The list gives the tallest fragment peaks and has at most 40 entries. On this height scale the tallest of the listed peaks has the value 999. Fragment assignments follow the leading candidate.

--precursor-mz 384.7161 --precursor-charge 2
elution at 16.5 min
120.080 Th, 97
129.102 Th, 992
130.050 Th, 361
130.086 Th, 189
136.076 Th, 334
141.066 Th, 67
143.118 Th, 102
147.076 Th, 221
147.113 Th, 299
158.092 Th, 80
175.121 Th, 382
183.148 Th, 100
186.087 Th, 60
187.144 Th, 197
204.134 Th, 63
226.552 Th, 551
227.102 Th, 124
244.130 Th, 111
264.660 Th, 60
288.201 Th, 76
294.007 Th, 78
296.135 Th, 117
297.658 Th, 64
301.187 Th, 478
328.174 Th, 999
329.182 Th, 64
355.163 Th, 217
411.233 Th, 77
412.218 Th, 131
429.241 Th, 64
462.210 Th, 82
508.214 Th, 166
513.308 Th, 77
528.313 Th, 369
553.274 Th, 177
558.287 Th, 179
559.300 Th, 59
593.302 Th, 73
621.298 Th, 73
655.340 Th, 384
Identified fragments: 147.11 (y1) | 204.13 (y2) | 301.19 (y3) | 429.24 (y4) | 558.29 (y5) | 655.34 (y6) | 328.17 (y6^2) | 129.10 (y1-18) | 130.09 (y1-17) | 411.23 (y4-18) | 412.22 (y4-17) | 183.15 (a2) | 355.16 (int PEQ)
Best hit: LPEQPGK (confidence 99%)
Mods: none
Elemental formula: C34H57N9O11
Precursor error: -0.1 ppm
Backbone bonds with an ion: 6 of 6
Organism: Fervidobacterium changbaicum
Measured neutral mass: 767.418 Da
Residues whose order the peaks leave open: none

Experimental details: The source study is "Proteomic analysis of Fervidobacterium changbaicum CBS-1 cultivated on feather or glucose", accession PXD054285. Organism: Fervidobacterium changbaicum. Sample details: strain: CBS-1; genome: CP026721. The digesting enzyme was trypsin. The experiment used Orbitrap Exploris 480 as its mass spectrometer.